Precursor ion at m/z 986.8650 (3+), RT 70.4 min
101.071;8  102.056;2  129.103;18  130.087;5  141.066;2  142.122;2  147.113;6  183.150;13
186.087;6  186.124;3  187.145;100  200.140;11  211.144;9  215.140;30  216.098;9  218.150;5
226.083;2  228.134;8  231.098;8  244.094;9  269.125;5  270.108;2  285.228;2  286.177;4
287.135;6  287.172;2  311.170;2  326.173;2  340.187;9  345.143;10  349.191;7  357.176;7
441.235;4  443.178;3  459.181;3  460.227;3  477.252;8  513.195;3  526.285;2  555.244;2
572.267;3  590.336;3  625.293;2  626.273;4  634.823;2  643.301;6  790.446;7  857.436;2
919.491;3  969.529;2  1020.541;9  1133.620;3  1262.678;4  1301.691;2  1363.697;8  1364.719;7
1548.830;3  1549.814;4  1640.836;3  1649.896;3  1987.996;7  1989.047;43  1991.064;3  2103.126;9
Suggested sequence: TIANTENIIPIETGKTELTESLLQMAK (confidence 0.99)
Modified residues: none | Molecular formula: C128H220N32O45S | Precursor mass error: +3.4 ppm | Matched intensity: 84% | Backbone bonds with an ion: 17 of 26 | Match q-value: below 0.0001 | Protein match: Universal bacterial protein YeaZ (yeaZ, A0A0B7GSZ8) | Residues: 168-194
What each peak is:
ion	m/z
a2	187.145
y18	1989.047
b2	215.140
y1-H2O	129.103
int. IP-CO	183.150
y2-H2O	200.140
int. NTE	345.143
y9	1020.541
int. EN	244.094
int. NT	216.098
int. PIE	340.187
int. IP	211.144
int. NI	228.134
y12	1363.697
int. TE	231.098
y4	477.252
imm(Q)	101.071
int. ENI	357.176
y3	349.191
y7	790.446
y1	147.113
int. AN	186.087
int. ANT	287.135
y2	218.150
y1-NH3	130.087
int. ANT-H2O	269.125
int. PIET	441.235
b3	286.177
y11	1262.678
y4-NH3	460.227
y15	1649.896
y8	919.491
y14	1548.830
y10	1133.620
y5	590.336
int. NTEN	459.181
int. GK	186.124
int. EN-H2O	226.083
int. TGK	287.172
imm(E)	102.056
b8	857.436

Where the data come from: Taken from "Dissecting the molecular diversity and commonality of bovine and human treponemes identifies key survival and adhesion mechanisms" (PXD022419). enzyme=trypsin. The experiment used Q Exactive as its mass spectrometer.